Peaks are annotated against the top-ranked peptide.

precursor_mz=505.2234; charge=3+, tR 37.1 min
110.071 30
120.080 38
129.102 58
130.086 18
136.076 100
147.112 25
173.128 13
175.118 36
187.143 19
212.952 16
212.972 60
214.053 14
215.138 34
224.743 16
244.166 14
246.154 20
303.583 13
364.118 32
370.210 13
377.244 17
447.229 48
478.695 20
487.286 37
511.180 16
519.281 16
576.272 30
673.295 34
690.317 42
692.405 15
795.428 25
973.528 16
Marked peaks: 120.080 = imm. F, 175.118 = y1, 246.154 = y2, 364.118 = b3, 447.229 = y4, 511.180 = b4, 576.272 = y5, 673.295 = y6-NH3, 690.317 = y6
Ranked matches:
* TM[Oxidation]DFVDVNESNAR 0.99
Modifications: oxidation on M2 | Molecular formula: C61H96N18O25S | Theoretical neutral mass: 1512.6515 Da | Backbone bonds with an ion: 7 of 12 | Taxon: Bos taurus

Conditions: Sample source (organism): Bos taurus. Experimental condition: strain: German Holstein; material: kidney cortex and medulla; medium: total mixed ration, 15% crude protein. The peptides result from digestion with trypsin. Source instrument: Q Exactive HF.